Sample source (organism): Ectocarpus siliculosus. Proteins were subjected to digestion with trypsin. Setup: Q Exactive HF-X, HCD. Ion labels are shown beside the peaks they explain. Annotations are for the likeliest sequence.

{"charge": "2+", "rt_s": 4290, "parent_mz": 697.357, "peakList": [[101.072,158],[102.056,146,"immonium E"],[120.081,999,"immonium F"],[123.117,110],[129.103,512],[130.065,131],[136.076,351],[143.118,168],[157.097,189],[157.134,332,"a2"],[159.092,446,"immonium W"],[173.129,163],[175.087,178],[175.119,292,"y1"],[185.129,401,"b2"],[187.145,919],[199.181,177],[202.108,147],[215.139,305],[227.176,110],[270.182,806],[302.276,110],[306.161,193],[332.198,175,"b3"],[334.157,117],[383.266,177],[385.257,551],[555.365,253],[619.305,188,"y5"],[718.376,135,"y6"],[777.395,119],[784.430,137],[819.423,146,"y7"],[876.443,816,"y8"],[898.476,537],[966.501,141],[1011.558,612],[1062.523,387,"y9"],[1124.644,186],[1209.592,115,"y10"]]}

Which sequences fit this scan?
ALFWGTVSEEVR
Confidence: 0.99

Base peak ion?
m/z 120.081 is due to immonium F, that is, the immonium ion of phenylalanine.

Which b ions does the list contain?
b2 and b3.

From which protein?
Similar to Uncharacterized protein conserved in bacteria with a cystatin-like fold (Esi_0015_0187, D8LFP0), residues 113 to 124 (not unique: other genes encoding it, 4).

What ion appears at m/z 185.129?
It is b2 at m/z 185.129: the first 2 residues (AL), charge 1+.